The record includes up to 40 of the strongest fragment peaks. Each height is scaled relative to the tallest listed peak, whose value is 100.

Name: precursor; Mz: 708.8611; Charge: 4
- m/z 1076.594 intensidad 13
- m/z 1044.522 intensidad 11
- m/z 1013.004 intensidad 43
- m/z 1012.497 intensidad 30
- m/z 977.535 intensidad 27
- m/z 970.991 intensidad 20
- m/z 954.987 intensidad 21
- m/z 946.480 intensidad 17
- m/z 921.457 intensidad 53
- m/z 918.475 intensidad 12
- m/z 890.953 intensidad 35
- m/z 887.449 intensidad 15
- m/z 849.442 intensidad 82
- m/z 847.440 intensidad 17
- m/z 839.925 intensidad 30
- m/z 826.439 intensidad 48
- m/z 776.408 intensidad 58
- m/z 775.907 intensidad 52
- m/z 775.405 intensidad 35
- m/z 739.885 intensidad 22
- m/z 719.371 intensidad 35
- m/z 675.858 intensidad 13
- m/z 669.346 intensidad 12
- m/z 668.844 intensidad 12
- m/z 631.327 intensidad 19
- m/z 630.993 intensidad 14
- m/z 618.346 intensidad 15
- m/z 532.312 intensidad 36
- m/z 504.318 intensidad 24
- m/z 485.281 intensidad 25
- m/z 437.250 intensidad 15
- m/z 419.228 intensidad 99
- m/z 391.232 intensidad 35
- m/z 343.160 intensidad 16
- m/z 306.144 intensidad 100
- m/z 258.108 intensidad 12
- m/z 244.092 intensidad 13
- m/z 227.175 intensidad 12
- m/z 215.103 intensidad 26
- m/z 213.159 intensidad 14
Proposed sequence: VLAEGGFAFVYEAQDVGSGREYALKR (prob. 0.90)
Molecular formula: C128H194N34O39
Error: -3.2 ppm
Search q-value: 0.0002
From protein: Cyclin-G-associated kinase (GAK, O14976)
Protein positions: 45-70
Neutral mass: 2831.415 Da
Labelled peaks: y11++ 618.346, y12++ 675.858, y13++ 739.885, y14++ 775.405, y15++ 839.925, y16++ 921.457, y17++ 970.991, y18++ 1044.522, b2 213.159, y14++ iso1 775.907, y14++ iso2 776.408

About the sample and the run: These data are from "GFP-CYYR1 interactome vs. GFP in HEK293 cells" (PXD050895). The sample was obtained from Homo sapiens. Experimental condition: strain: HEK293; material: cell lysate; extract: GFP-Trap affinity pull-down. Protease for the digest: trypsin. Peptides were fragmented with HCD and the spectra were recorded on Q Exactive HF-X.